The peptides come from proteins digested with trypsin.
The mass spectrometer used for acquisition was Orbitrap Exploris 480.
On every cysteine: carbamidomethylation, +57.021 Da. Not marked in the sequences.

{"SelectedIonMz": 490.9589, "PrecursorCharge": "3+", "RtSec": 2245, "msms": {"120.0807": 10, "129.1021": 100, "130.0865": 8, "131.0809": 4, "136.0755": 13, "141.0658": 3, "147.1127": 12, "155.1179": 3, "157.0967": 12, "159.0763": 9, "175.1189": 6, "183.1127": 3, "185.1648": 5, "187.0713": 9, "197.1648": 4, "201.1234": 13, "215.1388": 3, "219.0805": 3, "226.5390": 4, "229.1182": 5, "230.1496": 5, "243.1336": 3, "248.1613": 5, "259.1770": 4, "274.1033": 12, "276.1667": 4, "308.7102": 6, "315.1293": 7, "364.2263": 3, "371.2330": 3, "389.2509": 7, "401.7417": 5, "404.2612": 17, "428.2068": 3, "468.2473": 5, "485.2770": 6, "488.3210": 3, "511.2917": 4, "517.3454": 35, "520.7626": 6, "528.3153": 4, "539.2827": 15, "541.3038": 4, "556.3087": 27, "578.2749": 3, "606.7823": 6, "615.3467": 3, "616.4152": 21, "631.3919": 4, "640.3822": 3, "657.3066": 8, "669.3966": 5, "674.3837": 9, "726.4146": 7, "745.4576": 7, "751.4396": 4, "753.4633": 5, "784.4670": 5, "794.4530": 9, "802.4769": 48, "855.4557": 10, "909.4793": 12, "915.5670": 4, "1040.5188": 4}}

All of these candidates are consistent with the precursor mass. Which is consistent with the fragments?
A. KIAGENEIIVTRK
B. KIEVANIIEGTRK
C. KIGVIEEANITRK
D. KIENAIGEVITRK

D, sequence KIENAIGEVITRK. Matched fragment ions of the b and y series: 6 for A, 4 for B, 6 for C and 17 for D.

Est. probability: 99%
Identified fragments: 129.1021 -> y_1-H2O; 130.0865 -> y_1-NH3; 147.1127 -> y_1; 159.0763 -> internal-GE-CO; 187.0713 -> internal-GE; 201.1234 -> internal-EV-CO; 215.1388 -> internal-IT; 229.1182 -> internal-EV; 243.1336 -> internal-IE; 259.1770 -> y_4++; 308.7102 -> y_5++; 315.1293 -> internal-ENA; 364.2263 -> y_6-H2O++; 371.2330 -> b_3; 401.7417 -> y_7++; 404.2612 -> y_3; 468.2473 -> b_4-NH3; 485.2770 -> b_4; 517.3454 -> y_4; 528.3153 -> a_5; 539.2827 -> b_5-NH3; 556.3087 -> b_5; 615.3467 -> y_11++; 616.4152 -> y_5; 669.3966 -> b_6; 726.4146 -> b_7; 745.4576 -> y_6; 784.4670 -> y_7-H2O; 802.4769 -> y_7; 855.4557 -> b_8; 915.5670 -> y_8
Likely co-fragmented peptide: GVTGDMDYNRLTK/3 at m/z 490.57, with 157.0967 -> b_2; 248.1613 -> y_2; 631.3919 -> y_5; 794.4530 -> y_6; 909.4793 -> y_7; 1040.5188 -> y_8